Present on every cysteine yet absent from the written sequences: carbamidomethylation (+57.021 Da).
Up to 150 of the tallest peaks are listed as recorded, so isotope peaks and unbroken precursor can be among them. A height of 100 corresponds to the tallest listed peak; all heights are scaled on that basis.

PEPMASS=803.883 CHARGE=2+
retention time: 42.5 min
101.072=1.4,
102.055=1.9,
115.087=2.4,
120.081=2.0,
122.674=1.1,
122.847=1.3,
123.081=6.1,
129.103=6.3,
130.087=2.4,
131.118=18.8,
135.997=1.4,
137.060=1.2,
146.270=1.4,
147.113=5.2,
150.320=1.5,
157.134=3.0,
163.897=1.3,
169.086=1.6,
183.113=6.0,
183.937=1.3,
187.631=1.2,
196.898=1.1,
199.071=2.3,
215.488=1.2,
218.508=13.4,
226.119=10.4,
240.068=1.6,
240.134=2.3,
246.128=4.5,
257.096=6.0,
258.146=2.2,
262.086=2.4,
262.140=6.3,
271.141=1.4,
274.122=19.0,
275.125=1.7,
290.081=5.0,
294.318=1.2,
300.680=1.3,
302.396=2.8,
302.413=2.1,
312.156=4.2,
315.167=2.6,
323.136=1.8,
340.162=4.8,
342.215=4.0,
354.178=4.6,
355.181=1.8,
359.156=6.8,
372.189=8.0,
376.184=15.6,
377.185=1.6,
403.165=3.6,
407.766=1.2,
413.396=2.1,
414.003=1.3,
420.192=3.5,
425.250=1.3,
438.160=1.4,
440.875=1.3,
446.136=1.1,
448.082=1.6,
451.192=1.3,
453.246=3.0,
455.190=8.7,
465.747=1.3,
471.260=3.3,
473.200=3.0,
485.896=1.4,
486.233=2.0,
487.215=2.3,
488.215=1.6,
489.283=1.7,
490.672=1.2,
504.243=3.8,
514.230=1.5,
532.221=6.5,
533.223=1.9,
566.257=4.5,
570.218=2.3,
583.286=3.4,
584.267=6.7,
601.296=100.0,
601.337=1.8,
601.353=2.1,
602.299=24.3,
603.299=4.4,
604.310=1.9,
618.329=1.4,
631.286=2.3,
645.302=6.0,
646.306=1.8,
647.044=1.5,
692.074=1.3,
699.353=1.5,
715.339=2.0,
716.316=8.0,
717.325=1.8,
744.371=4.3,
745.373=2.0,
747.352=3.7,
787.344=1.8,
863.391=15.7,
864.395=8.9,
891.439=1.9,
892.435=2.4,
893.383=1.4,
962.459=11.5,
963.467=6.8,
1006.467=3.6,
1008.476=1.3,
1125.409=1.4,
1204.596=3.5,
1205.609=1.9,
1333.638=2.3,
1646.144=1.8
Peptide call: LCEK[+114.0429]VFDPQNDK (0.99)
Theoretical neutral mass: 1605.7457 Da | Organism: Homo sapiens | Observed mass: 1605.751 Da | Order taken from the database: L1-C2
Fragment annotation: 147.11 y1+, 262.14 y2+, 376.18 y3+, 504.24 y4+, 601.30 y5+, 716.32 y6+, 863.39 y7+, 962.46 y8+, 1204.60 y9+, 1333.64 y10+, 274.12 b2+, 403.17 b3+, 645.30 b4+, 744.37 b5+, 891.44 b6+, 1006.47 b7+, 129.10 y1-H2O+, 130.09 y1-NH3+, 359.16 y3-NH3+, 486.23 y4-H2O+, 487.22 y4-NH3+, 583.29 y5-H2O+, 584.27 y5-NH3+, 246.13 a2+, 226.12 PQ internal, 262.09 CE-CO internal, 290.08 CE internal, 340.16 PQN internal, 342.22 K[+114.0429]V internal, 354.18 EK[+114.0429]-H2O internal, 372.19 EK[+114.0429] internal, 453.25 EK[+114.0429]V-H2O internal, 455.19 DPQN internal, 471.26 EK[+114.0429]V internal, 488.22 FDPQ internal, 489.28 K[+114.0429]VF internal, 532.22 CEK[+114.0429] internal, 604.31 K[+114.0429]VFD internal, 618.33 EK[+114.0429]VF internal, 631.29 CEK[+114.0429]V internal, 101.07 imm(Q), 102.06 imm(E), 120.08 imm(F), 275.13 b2+ 13C, 355.18 EK[+114.0429]-H2O internal 13C, 377.19 y3+ 13C, 533.22 CEK[+114.0429] internal 13C, 602.30 y5+ 13C, 603.30 y5+ 13C2, 646.31 b4+ 13C, 717.33 y6+ 13C, 745.37 b5+ 13C, 864.40 y7+ 13C, 963.47 y8+ 13C, 1205.61 y9+ 13C

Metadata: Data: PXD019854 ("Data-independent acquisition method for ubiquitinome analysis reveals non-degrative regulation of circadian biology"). The origin of the sample is Homo sapiens. The protease used was trypsin. Instrument and fragmentation method: Q Exactive, HCD.